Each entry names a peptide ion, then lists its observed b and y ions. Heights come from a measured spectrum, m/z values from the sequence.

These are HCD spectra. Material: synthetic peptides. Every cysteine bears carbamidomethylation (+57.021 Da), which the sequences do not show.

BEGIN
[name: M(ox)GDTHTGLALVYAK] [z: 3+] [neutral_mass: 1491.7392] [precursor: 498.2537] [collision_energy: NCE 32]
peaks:
    147.113 | 57 y1
    205.064 | 6 b2
    218.150 | 68 y2
    240.644 | 4 y4²⁺
    279.602 | 4 b5²⁺
    297.186 | 8 y5²⁺
    320.091 | 2 b3
    330.126 | 3 b6²⁺
    358.637 | 9 b7²⁺
    381.213 | 100 y3
    389.247 | 3 y7²⁺
    415.179 | 6 b8²⁺
    421.139 | 4 b4
    450.698 | 8 b9²⁺
    480.282 | 96 y4
    536.811 | 10 y10²⁺
    558.198 | 6 b5
    587.335 | 12 y11²⁺
    593.366 | 67 y5
    644.848 | 6 y12²⁺
    664.403 | 79 y6
    673.359 | 24 y13²⁺
    716.267 | 8 b7
    777.487 | 23 y7
    829.351 | 6 b8
    834.508 | 46 y8
    900.388 | 17 b9
    935.556 | 28 y9
    1013.472 | 9 b10
    1112.541 | 4 b11
END

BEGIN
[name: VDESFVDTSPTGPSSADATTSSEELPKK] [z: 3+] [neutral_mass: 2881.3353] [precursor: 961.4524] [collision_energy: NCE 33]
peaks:
    147.113 | 9 y1
    215.103 | 51 b2
    275.208 | 9 y2
    344.145 | 25 b3
    372.261 | 100 y3
    431.177 | 25 b4
    485.345 | 22 y4
    578.246 | 27 b5
    614.387 | 10 y5
    677.314 | 7 b6
    743.430 | 5 y6
    824.407 | 19 y16²⁺
    830.462 | 16 y7
    852.918 | 24 y17²⁺
    893.389 | 3 b8
    903.442 | 8 y18²⁺
    917.494 | 22 y8
    951.968 | 84 y19²⁺
    980.421 | 3 b9
    995.484 | 21 y20²⁺
    1018.542 | 26 y9
    1046.008 | 5 y21²⁺
    1103.521 | 11 y22²⁺
    1119.589 | 25 y10
    1153.056 | 9 y23²⁺
    1190.626 | 27 y11
    1305.653 | 25 y12
    1376.690 | 18 y13
    1463.722 | 12 y14
    1550.754 | 6 y15
    1647.807 | 14 y16
    1704.829 | 11 y17
    1902.929 | 5 y19
END

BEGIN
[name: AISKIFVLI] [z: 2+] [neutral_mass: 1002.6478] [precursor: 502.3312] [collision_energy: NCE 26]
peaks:
    132.102 | 43 y1
    185.128 | 17 b2
    245.186 | 34 y2
    272.160 | 1 b3
    330.708 | 1 b6²⁺
    380.242 | 5 b7²⁺
    400.255 | 2 b4
    436.784 | 1 b8²⁺
    513.340 | 7 b5
    660.408 | 17 b6
    732.502 | 3 y6
    759.476 | 100 b7
    819.534 | 47 y7
    872.560 | 52 b8
    932.618 | 1 y8
END

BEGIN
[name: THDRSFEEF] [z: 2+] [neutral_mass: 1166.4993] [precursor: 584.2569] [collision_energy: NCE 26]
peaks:
    166.086 | 17 y1
    239.114 | 20 b2
    295.129 | 4 y2
    354.141 | 3 b3
    372.675 | 3 b6²⁺
    424.171 | 2 y3
    437.196 | 23 b7²⁺
    501.717 | 100 b8²⁺
    510.242 | 3 b4
    533.733 | 21 y8²⁺
    571.240 | 1 y4
    597.274 | 2 b5
    658.272 | 1 y5
    744.342 | 8 b6
    814.373 | 5 y6
    873.385 | 25 b7
    929.400 | 31 y7
    1002.428 | 21 b8
    1066.459 | 1 y8
END

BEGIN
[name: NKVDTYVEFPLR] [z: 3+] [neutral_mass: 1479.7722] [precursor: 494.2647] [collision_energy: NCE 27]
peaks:
    175.119 | 9 y1
    193.132 | 13 y3²⁺
    243.145 | 4 b2
    266.666 | 7 y4²⁺
    279.648 | 1 b5²⁺
    288.203 | 4 y2
    331.187 | 1 y5²⁺
    342.214 | 3 b3
    361.179 | 3 b6²⁺
    380.721 | 3 y6²⁺
    385.256 | 55 y3
    410.714 | 2 b7²⁺
    457.241 | 5 b4
    475.235 | 1 b8²⁺
    532.324 | 67 y4
    558.288 | 25 b5
    661.367 | 100 y5
    721.352 | 67 b6
    760.435 | 25 y6
    820.420 | 13 b7
    923.499 | 1 y7
    949.463 | 10 b8
    1096.531 | 1 b9
END